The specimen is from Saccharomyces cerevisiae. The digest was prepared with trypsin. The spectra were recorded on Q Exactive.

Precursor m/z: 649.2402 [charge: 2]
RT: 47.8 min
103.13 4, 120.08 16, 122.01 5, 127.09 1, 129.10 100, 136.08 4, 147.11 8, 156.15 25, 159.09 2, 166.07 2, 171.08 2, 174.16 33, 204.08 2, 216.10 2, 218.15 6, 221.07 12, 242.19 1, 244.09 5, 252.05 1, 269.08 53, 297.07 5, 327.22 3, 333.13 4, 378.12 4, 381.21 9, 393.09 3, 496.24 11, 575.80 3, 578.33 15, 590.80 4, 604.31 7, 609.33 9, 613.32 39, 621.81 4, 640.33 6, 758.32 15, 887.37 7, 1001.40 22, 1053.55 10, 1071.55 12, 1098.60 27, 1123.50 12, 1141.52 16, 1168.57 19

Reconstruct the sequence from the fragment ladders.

The precursor ion at m/z 649.2402 carries charge 2+, so its neutral mass is 1296.466 Da.

y ladder as read from the C-terminus, with water plus a proton (19.018) as the base:
y1 147.11: +128.09 = K
y2 218.15: +71.04 = A
y3 381.21: +163.06 = Y
y4 496.24: +115.03 = D
y5 609.33: +113.09 = L/I
y6 758.32: +148.99 = C(+45.99)
y7 887.37: +129.05 = E
y8 1001.40: +114.03 = N
Last y ion to MH+: 296.07 = a gap consistent with C(+45.99) + F

Sequence with mass gaps: <296.07>NEC(mmts)LDYAK. Any L could be I.

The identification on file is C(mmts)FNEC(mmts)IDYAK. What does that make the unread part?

Gap 296.07 -> C(mmts)F (296.065)
Calculated mass 1296.465 Da; observed 1296.466 Da.

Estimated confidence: firm
Interpreted peaks: {"y1 +K": 147.11, "y2 +A": 218.15, "y3 +Y": 381.21, "y4 +D": 496.24, "y5 +I": 609.33, "y6 +C(mmts)": 758.32, "y7 +E": 887.37, "y8 +N": 1001.40, "b2 +C(mmts)F": 297.07, "y1-H2O": 129.10, "a1": 122.01, "a2": 269.08, "int C(mmts)ID": 378.12, "int NEC(mmts)": 393.09, "F immonium": 120.08, "Y immonium": 136.08}